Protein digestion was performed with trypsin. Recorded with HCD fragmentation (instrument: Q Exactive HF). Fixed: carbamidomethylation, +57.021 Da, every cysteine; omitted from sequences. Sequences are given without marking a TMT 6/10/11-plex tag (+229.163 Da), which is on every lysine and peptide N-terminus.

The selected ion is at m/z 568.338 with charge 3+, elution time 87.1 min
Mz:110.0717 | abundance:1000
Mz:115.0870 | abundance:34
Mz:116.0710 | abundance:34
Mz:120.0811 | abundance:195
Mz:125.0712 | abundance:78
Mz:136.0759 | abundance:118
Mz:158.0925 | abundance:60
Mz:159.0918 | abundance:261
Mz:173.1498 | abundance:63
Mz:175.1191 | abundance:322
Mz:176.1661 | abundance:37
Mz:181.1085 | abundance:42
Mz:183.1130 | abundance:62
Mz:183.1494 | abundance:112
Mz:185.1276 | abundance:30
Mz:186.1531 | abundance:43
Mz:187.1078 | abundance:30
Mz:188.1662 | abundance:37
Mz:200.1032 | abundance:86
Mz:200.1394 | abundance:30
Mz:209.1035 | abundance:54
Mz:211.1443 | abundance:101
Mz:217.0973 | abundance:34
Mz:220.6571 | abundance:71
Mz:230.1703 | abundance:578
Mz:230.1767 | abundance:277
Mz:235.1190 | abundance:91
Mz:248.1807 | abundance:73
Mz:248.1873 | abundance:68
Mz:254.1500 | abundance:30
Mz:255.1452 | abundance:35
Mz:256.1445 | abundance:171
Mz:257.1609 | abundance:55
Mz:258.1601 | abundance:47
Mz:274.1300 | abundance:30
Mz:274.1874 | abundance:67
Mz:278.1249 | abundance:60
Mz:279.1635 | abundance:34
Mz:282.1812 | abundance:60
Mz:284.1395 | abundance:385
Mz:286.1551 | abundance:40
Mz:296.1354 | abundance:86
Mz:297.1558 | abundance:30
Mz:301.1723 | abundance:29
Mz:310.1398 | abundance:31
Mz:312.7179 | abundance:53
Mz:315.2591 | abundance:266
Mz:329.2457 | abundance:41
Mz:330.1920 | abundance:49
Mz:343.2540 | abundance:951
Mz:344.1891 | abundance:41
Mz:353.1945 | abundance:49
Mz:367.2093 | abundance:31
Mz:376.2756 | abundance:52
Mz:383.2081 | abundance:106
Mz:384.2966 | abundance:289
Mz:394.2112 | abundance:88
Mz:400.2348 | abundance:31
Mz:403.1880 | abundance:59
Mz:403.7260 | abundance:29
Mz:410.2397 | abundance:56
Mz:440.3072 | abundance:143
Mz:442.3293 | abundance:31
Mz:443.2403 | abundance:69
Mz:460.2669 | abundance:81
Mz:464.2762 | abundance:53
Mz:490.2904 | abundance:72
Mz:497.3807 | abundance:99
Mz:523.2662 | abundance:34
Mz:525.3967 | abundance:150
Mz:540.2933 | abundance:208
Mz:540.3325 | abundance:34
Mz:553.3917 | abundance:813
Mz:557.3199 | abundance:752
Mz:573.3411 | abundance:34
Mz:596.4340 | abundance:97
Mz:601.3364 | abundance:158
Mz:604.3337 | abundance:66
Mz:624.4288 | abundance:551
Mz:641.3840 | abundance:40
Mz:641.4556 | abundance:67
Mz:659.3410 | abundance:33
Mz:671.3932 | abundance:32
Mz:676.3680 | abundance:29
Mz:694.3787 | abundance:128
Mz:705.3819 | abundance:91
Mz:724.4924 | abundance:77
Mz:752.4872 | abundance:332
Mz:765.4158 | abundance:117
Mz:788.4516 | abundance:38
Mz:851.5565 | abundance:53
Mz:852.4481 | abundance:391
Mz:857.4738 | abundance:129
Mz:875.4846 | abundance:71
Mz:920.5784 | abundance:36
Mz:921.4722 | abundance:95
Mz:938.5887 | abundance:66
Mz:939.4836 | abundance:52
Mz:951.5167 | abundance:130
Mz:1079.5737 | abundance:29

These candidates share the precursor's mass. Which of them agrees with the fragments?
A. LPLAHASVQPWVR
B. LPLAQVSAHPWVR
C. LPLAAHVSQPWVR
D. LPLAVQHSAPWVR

Candidate B: LPLAQVSAHPWVR. Matched b and y ions stand at 11 for A, 19 for B, 11 for C and 13 for D.

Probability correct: 99%
Interpreted peaks: imm(H) at 110.0717 | y1-NH3 at 158.0925 | imm(W) at 159.0918 | y1 at 175.1191 | internal AH-CO at 181.1085 | internal PL-CO at 183.1494 | internal LA at 185.1276 | internal VS at 187.1078 | internal AQ at 200.1032 | internal AH at 209.1035 | internal PL at 211.1443 | tag ion at 230.1703 | internal HP at 235.1190 | internal PW-CO at 256.1445 | y2-NH3 at 257.1609 | internal WV-CO at 258.1601 | y2 at 274.1874 | internal SAH-H2O at 278.1249 | y4²⁺ at 279.1635 | internal PLA at 282.1812 | internal PW at 284.1395 | internal WV at 286.1551 | internal SAH at 296.1354 | a1 at 315.2591 | b1 at 343.2540 | y6²⁺ at 383.2081 | internal PLAQ at 410.2397 | b2 at 440.3072 | y3-NH3 at 443.2403 | y3 at 460.2669 | a3 at 525.3967 | y9²⁺ at 540.2933 | b3 at 553.3917 | y4 at 557.3199 | a4 at 596.4340 | b4 at 624.4288 | y5 at 694.3787 | a5 at 724.4924 | b5 at 752.4872 | y6 at 765.4158 | b6 at 851.5565 | y7 at 852.4481 | b7-H2O at 920.5784 | b7 at 938.5887 | y8 at 951.5167 | y9 at 1079.5737